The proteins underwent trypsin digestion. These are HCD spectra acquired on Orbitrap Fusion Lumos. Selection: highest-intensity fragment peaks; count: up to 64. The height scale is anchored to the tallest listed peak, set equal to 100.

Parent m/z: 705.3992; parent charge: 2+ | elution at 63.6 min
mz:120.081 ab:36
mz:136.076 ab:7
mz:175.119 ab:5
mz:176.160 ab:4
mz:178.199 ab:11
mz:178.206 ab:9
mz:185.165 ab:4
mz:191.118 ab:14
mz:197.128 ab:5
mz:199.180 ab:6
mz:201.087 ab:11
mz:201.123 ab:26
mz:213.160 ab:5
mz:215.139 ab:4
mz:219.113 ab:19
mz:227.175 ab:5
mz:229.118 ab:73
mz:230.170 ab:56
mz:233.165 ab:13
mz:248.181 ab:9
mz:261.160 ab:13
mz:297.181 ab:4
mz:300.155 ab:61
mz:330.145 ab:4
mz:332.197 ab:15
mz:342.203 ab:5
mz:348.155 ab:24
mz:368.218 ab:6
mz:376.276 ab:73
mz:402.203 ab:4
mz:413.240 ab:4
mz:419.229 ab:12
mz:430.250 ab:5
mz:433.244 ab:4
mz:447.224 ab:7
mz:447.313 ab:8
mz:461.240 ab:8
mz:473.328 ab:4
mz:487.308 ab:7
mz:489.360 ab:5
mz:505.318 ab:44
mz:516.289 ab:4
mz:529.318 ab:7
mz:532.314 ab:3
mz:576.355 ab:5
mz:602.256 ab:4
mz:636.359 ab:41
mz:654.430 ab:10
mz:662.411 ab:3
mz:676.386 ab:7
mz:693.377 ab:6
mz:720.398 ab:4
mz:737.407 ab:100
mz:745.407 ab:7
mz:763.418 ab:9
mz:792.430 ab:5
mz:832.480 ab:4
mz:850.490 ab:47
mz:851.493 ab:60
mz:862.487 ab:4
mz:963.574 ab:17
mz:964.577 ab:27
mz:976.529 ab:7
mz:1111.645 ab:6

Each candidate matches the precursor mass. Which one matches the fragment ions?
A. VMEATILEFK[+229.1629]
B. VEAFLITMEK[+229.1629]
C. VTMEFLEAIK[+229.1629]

B - VEAFLITMEK[+229.1629]. b and y ions matched to peaks: 1 for A, 9 for B and 3 for C.

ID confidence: 99%
Explained peaks: {"imm(F)": 120.081, "internal-AF-CO": 191.118, "internal-IT-H2O": 197.128, "internal-LI-CO": 199.180, "internal-EA": 201.087, "a2": 201.123, "internal-IT": 215.139, "internal-AF": 219.113, "internal-LI": 227.175, "b2": 229.118, "intact tag": 230.170, "internal-FL-CO": 233.165, "internal-FL": 261.160, "b3": 300.155, "internal-EAF-H2O": 330.145, "internal-AFL": 332.197, "internal-EAF": 348.155, "y1": 376.276, "a4": 419.229, "b4": 447.224, "internal-EAFL": 461.240, "y2-H2O": 487.308, "y2": 505.318, "y3": 636.359, "y4": 737.407, "y5-H2O": 832.480, "y5": 850.490, "y6": 963.574}